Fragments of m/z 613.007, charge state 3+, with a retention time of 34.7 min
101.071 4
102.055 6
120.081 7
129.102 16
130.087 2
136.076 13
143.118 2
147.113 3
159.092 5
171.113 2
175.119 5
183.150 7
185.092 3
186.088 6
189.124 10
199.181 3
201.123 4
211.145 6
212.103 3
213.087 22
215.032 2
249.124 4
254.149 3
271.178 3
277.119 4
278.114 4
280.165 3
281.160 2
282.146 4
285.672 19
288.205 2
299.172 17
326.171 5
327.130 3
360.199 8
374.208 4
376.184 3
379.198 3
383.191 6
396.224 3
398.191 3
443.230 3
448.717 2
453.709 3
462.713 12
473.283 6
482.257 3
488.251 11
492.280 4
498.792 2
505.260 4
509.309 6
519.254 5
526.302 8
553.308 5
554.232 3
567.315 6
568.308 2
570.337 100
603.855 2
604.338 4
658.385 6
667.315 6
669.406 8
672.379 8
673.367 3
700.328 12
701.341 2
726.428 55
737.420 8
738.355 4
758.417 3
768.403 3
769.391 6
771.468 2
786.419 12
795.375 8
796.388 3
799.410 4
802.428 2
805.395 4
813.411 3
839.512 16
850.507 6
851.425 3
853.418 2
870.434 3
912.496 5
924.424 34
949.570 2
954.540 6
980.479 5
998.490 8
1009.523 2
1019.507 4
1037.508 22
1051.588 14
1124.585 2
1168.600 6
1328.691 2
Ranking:
- QGIPLYNPDIGVPLGQR (0.99)
Modifications: none | Calculated mass: 1835.9894 Da | Matched intensity: 63% | Cleavages seen: 14 of 16 | Source protein: Methyl-coenzyme M reductase subunit alpha (mcrA, Q6LWZ5) | Precursor neutral mass: 1835.999 Da
Assignments: y1 +R (175.119), y3 +GQ (360.199), y4 +L (473.283), y5 +P (570.337), y5++ (285.672), y6 +V (669.406), y7 +G (726.428), y8 +I (839.512), y9 +D (954.540), y10 +P (1051.588), y10++ (526.302), y12 +YN (1328.691), b2 +QG (186.088), b3 +I (299.172), b4 +P (396.224), b5 +L (509.309), b6 +Y (672.379), b7 +N (786.419), b9 +PD (998.490), b11 +IG (1168.600), y5-NH3 (553.308), b3-H2O (281.160), b3-NH3 (282.146), b4-NH3 (379.198), b5-NH3 (492.280), b7-H2O (768.403), b7-NH3 (769.391), b9-H2O (980.479), a1 (101.071), a3 (271.178), a7 (758.417), internal GI-CO (143.118), internal GI (171.113), internal IP-CO (183.150), internal PD-CO (185.092), internal IP (211.145), internal NP (212.103), internal PD (213.087), internal GVP (254.149), internal YN (278.114), internal PDI (326.171), internal NPD (327.130), internal PLY (374.208), internal PDIG (383.191), internal PLYN (488.251), internal PLYNPD (700.328), imm(Y) (136.076)

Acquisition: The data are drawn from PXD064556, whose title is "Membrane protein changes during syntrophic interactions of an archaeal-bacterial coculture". The study's record names Nitratidesulfovibrio vulgaris str. Hildenborough and Methanococcus maripaludis S2. Sample details: treatment: monoculture; material: whole cells; medium: CCMA medium, anaerobic, 37 °C; time: stationary phase. Digestion enzyme: trypsin. The instrument was Orbitrap Exploris 480, and the fragmentation method was HCD.